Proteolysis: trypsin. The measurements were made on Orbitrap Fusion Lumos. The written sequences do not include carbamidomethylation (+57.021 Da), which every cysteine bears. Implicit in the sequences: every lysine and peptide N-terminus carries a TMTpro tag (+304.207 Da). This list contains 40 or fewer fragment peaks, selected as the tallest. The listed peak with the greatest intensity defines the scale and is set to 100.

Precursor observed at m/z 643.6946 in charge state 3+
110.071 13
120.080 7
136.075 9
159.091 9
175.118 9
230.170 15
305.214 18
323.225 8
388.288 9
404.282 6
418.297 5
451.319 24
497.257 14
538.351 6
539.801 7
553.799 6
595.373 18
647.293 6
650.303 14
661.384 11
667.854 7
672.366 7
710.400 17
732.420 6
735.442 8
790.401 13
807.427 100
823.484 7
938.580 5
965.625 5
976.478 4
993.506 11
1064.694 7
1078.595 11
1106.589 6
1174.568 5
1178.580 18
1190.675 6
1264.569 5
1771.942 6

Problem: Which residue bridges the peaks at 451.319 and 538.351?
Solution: It works out to 87.032, which fits serine (S) (residue mass 87.032).

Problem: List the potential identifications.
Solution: RSGSDWILN[Deamidated]GSK
Conf.: high, 99%
Could also be: none

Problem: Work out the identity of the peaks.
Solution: 807.427 (b_5), 451.319 (y_1), 595.373 (y_3), 305.214 (intact tag), 710.400 (y_4), 497.257 (b_6^2), 790.401 (b_5-NH3), 1078.595 (a_7), 993.506 (b_6), 159.091 (immonium W), 667.854 (b_9^2), 823.484 (y_5), 1106.589 (b_7), 553.799 (b_7^2), 538.351 (y_2), 976.478 (b_6-NH3)

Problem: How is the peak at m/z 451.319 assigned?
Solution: The peak at m/z 451.319 comes from y_1, that is, the last residue (K), charge 1+.

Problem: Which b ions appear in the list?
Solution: b5, b6, b7 and b9.

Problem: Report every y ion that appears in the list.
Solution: y1, y2, y3, y4 and y5.